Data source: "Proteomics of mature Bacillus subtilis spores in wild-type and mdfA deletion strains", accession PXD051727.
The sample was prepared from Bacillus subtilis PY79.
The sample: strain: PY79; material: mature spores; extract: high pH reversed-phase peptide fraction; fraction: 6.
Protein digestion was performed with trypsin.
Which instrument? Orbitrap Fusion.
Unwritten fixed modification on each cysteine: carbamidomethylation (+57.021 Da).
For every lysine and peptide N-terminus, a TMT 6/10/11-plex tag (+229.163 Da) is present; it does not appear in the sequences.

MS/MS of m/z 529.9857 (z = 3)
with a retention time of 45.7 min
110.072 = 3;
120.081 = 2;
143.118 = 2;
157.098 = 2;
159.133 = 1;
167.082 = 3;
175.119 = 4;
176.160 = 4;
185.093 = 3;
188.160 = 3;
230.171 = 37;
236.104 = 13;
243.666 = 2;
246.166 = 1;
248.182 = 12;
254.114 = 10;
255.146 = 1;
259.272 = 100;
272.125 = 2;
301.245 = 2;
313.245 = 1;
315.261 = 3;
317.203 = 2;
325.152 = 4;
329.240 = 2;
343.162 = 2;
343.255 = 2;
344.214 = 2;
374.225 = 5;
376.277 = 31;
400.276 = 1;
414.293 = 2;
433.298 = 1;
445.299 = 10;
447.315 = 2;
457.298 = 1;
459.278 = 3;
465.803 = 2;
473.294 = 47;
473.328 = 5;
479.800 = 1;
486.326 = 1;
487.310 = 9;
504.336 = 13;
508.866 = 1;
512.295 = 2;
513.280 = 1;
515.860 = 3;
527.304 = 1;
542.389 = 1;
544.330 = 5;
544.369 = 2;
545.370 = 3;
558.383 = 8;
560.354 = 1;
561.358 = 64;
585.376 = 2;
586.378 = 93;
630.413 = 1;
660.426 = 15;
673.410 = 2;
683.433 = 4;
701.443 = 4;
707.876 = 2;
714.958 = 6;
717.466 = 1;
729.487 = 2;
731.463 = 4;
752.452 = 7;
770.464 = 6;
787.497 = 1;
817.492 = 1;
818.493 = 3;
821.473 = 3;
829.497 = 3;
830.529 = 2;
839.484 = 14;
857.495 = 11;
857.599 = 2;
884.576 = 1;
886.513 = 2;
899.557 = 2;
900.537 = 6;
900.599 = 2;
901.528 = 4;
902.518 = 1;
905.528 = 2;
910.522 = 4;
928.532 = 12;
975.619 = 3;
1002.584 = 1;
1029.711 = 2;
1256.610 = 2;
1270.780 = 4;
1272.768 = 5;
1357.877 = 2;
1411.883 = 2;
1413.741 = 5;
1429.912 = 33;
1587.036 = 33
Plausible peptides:
- SGVIPSSAVGQK - 99%
Mods: only the fixed ones
Elemental formula: C64[13C]8H124N16[15N]2O21
Theoretical neutral mass: 1586.9398 Da
Precursor mass error: -2.8 ppm
Intensity explained: 57%
Backbone bonds with an ion: 11 of 11
Protein match: Regulatory protein RapC (rapC, P94415)
Organism: Bacillus subtilis
Observed mass: 1586.935 Da
Order not shown by the fragments: none
Fragment annotation: int. GV 157.10; int. PS-H2O 167.08; int. PS 185.09; cleaved tag 230.17; int. PSS-H2O 254.11; int. PSS 272.13; b1 317.20; int. PSSA 343.16; b2 374.23; y1 376.28; a3 445.30; b3 473.29; y2-H2O 486.33; y2-NH3 487.31; y2 504.34; y3-NH3 544.33; a4 558.38; y3 561.36; b4 586.38; y4 660.43; b5 683.43; y5 731.46; b6-H2O 752.45; b6 770.46; y6 818.49; a7 829.50; b7-H2O 839.48; b7 857.50; a8 900.54; y7 905.53; b8-H2O 910.52; b8 928.53; y8 1002.58